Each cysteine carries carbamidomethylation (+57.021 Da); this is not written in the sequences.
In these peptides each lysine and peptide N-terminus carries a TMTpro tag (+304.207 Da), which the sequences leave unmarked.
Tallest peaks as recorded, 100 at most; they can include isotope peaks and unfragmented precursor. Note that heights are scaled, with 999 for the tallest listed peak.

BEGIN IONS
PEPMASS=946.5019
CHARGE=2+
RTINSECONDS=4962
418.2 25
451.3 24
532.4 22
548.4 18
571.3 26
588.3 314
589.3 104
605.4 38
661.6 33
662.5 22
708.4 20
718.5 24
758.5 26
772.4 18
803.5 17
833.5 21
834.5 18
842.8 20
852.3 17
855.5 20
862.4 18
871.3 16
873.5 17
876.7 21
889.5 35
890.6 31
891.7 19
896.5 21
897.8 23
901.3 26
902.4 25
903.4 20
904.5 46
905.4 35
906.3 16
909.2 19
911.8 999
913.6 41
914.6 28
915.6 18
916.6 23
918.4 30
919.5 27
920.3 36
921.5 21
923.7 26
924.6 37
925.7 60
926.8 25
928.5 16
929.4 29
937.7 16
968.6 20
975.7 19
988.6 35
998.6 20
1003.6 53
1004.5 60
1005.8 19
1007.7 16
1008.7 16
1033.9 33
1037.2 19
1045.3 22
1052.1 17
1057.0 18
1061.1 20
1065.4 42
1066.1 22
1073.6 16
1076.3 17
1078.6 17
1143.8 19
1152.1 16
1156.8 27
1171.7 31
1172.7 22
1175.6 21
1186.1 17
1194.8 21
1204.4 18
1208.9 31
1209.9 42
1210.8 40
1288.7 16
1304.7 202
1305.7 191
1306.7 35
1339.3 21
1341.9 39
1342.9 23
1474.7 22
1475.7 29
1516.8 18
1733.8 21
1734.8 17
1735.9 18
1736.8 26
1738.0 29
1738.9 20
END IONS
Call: LNWWVSVDPTSQR
Estimated confidence: confident, 98%
PTMs: only the fixed ones; Elemental formula: C80[13C]7H131N21[15N]2O24; Source protein: OTU domain-containing protein 7B (OTUD7B, Q6GQQ9); Position in protein: 170-182
Peak assignments:
418.2	b1
532.4	b2
571.3	y5-NH3
588.3	y5
589.3	y5 isotope
718.5	b3
889.5	y8
904.5	b4
988.6	y9
1003.6	b5
1171.7	b7-H2O
1304.7	b8
1305.7	b8 isotope
1474.7	y12

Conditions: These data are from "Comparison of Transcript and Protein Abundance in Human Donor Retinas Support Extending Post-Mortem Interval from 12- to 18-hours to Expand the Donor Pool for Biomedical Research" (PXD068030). The sample originates from Homo sapiens. Sample conditions: material: retina (macular punch inferior to fovea); mixed in multiplex: post-mortem interval 12 h and 18 h, 7 donors; fraction: high pH fraction 33% acetonitrile. The digest was prepared with trypsin. Instrument used: Orbitrap Eclipse. Fragmentation used: CID. Fragment tolerance: 0.5 m/z.